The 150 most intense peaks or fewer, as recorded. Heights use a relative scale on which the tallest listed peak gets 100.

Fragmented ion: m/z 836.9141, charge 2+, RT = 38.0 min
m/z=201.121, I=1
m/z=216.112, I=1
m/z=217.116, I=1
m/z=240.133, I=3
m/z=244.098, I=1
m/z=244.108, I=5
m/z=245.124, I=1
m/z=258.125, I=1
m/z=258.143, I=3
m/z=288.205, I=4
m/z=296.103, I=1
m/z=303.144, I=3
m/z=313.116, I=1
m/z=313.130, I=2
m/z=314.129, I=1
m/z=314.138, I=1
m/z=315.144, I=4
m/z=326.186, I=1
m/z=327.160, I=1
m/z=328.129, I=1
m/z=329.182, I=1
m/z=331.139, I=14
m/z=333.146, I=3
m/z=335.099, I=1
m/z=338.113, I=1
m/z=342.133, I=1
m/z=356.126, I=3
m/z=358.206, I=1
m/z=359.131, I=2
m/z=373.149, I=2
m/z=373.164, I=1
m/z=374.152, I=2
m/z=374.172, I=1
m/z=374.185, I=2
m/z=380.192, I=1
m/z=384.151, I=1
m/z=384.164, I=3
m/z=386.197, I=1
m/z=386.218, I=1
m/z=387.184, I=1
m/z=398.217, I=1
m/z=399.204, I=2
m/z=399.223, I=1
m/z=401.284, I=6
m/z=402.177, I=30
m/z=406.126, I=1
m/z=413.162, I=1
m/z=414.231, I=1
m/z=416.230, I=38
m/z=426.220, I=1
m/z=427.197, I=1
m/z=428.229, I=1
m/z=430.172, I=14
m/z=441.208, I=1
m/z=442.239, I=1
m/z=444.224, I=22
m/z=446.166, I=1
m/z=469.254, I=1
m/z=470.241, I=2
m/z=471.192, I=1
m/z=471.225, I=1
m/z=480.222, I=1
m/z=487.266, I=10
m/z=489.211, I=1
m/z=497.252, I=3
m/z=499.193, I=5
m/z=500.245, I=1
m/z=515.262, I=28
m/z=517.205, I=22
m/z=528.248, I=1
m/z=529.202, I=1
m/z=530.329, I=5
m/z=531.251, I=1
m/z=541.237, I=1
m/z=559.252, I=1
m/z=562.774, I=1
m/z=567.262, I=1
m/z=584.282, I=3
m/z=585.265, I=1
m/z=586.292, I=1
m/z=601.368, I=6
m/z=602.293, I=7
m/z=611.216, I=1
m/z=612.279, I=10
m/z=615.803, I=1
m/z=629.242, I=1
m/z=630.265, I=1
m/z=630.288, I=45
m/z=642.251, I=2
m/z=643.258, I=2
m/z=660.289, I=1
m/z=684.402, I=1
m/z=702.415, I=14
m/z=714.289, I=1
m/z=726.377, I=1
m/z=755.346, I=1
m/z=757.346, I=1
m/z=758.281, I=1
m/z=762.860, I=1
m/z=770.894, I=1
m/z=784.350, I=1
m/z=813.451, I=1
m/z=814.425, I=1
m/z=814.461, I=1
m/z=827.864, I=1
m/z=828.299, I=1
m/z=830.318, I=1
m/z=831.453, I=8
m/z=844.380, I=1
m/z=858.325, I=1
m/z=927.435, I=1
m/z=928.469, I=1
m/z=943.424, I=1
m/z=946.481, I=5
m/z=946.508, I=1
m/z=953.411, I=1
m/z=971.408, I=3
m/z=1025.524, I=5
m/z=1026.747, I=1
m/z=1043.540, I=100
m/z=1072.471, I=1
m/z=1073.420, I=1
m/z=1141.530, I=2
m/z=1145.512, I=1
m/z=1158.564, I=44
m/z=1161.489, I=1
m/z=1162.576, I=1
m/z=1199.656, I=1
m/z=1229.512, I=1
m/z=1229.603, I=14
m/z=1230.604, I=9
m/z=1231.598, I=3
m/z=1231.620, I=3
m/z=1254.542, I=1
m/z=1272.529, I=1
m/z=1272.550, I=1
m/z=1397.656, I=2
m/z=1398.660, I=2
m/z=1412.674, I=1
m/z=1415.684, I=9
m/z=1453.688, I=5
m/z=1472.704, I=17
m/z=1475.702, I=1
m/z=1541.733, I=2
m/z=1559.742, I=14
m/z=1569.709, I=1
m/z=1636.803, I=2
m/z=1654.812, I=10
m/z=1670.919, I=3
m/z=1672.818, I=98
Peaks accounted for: 288.205 -> y2 | 401.284 -> y3 | 530.329 -> y4 | 601.368 -> y5 | 702.415 -> y6 | 831.453 -> y7 | 416.230 -> y7++ | 946.481 -> y8 | 1043.540 -> y9 | 1158.564 -> y10 | 1229.603 -> y11 | 1415.684 -> y12 | 1472.704 -> y13 | 1559.742 -> y14 | 201.121 -> b2 | 258.143 -> b3 | 444.224 -> b4 | 515.262 -> b5 | 630.288 -> b6 | 971.408 -> b9 | 1072.471 -> b10 | 1272.550 -> b12 | 684.402 -> y6-H2O | 813.451 -> y7-H2O | 814.425 -> y7-NH3 | 928.469 -> y8-H2O | 1025.524 -> y9-H2O | 1141.530 -> y10-NH3 | 1397.656 -> y12-H2O | 1541.733 -> y14-H2O | 240.133 -> b3-H2O | 426.220 -> b4-H2O | 497.252 -> b5-H2O | 612.279 -> b6-H2O | 953.411 -> b9-H2O | 1254.542 -> b12-H2O | 487.266 -> a5 | 602.293 -> a6 | 1672.818 -> precursor | 216.112 -> int GW-CO | 244.108 -> int GW | 258.125 -> int WA | 313.130 -> int SGW-H2O | 315.144 -> int GWA | 331.139 -> int SGW | 373.149 -> int WAD | 402.177 -> int SGWA | 430.172 -> int GWAD | 643.258 -> int PDETAE | 814.461 -> y7-H2O iso1 | 1230.604 -> y11 iso1 | 1231.598 -> y11 iso2 | 1398.660 -> y12-H2O iso1
First choice: ISGWADPDETAEIIR (confidence 99%)
Error: +1.9 ppm
Explained intensity: 82%
Backbone bonds with an ion: 13 of 14
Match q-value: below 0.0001
Protein: Inorganic pyrophosphatase (ppa, Q9AC20)
Species: Caulobacter vibrioides
Precursor neutral mass: 1671.814 Da
Order taken from the database: I14-R15

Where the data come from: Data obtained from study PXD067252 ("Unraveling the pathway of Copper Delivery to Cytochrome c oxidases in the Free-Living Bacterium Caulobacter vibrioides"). The sample analysed here came from Caulobacter vibrioides NA1000. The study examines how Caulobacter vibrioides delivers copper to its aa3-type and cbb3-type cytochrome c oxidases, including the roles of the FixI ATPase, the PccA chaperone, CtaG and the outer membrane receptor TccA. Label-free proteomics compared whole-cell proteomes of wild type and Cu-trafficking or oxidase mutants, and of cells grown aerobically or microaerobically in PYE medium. The enzyme used for digestion was trypsin. MS used: timsTOF Pro.